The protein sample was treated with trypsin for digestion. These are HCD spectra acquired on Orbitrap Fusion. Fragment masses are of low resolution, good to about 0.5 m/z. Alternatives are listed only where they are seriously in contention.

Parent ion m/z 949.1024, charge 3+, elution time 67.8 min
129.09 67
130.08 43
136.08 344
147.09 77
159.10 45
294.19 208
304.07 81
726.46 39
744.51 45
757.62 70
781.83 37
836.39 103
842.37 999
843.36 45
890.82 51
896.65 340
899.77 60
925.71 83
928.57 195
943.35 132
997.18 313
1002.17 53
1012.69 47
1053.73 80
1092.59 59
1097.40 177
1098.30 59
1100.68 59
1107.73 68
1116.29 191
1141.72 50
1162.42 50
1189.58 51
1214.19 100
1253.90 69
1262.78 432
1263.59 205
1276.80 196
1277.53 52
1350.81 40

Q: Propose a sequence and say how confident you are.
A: ASYPCMSLHGGIDQYDRDSIINDFK
Certainty: high, 99%

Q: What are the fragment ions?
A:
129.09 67 y1-H2O
130.08 43 none
136.08 344 imm. Y
147.09 77 y1
159.10 45 b2
294.19 208 y2
304.07 81 b3-H2O
726.46 39 none
744.51 45 none
757.62 70 y12(2+)
781.83 37 none
836.39 103 y7
842.37 999 y22(3+)
843.36 45 none
890.82 51 none
896.65 340 y23(3+)
899.77 60 none
925.71 83 y24(3+)
928.57 195 y16(2+)
943.35 132 precursor-H2O(3+)
997.18 313 y17(2+)
1002.17 53 none
1012.69 47 none
1053.73 80 y18(2+)
1092.59 59 none
1097.40 177 y19(2+)
1098.30 59 none
1100.68 59 none
1107.73 68 y9
1116.29 191 none
1141.72 50 none
1162.42 50 none
1189.58 51 none
1214.19 100 y21(2+)
1253.90 69 none
1262.78 432 y22(2+)
1263.59 205 none
1276.80 196 b23(2+)
1277.53 52 none
1350.81 40 none

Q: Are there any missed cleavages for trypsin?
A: Missed sites: 1, after R17.